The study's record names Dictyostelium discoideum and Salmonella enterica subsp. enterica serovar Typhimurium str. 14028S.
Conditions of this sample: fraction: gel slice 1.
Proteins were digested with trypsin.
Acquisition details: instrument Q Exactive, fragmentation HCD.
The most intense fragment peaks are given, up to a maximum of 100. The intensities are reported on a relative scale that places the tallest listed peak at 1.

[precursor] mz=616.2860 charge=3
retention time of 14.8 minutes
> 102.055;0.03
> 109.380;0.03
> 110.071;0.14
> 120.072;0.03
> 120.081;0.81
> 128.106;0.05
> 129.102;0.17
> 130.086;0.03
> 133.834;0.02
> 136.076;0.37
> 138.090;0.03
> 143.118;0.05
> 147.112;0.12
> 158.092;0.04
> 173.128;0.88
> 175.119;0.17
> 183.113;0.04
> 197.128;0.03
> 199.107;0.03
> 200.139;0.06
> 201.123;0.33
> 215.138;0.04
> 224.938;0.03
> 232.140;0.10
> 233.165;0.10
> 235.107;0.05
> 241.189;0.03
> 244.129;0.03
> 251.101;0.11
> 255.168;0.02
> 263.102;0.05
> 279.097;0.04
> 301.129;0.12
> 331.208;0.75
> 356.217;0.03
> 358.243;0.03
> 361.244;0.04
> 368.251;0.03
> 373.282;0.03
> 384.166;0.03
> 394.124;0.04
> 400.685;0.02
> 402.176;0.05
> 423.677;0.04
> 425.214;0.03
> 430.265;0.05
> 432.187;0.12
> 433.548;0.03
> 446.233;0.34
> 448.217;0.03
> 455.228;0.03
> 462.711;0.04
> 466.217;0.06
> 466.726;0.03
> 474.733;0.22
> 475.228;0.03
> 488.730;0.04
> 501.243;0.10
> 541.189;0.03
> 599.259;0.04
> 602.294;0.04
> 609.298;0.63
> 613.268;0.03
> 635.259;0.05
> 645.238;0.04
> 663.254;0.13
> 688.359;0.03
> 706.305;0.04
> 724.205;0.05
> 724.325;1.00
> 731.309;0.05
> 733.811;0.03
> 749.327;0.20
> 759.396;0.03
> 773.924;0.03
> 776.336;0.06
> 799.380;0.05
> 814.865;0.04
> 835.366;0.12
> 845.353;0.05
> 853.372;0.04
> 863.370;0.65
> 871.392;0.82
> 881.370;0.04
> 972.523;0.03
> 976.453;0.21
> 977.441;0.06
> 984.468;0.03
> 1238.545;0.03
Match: SIYHTM[Oxidation]NLFDYDVGR, 0.99
Chemical formula: C82H119N21O26S
Mass error: +0.3 ppm
Protein: Vacuolar proton translocating ATPase 100 kDa subunit (vatM, Q54E04)
Observed mass: 1845.836 Da
Peak assignments: immonium H (110.07) | immonium F (120.08) | immonium Y (136.08) | y1-17 (158.09) | a2 (173.13) | y1 (175.12) | b2-18 (183.11) | b2 (201.12) | y2 (232.14) | int. FD-28 (235.11) | int. DY-28 (251.10) | int. FD (263.10) | int. DY (279.10) | int. YH (301.13) | y3 (331.21) | int. YHT-18 (384.17) | int. DYD (394.12) | int. YHT (402.18) | b7-17^2+ (423.68) | b7^2+ (432.19) | y4 (446.23) | b8^2+ (488.73) | b4 (501.24) | int. FDYD (541.19) | b5 (602.29) | y5 (609.30) | y6 (724.33) | b6 (749.33) | y13-18^2+ (814.87) | b7-18 (845.35) | b7 (863.37) | y7 (871.39) | b8 (976.45) | y8 (984.47) | b10 (1238.55)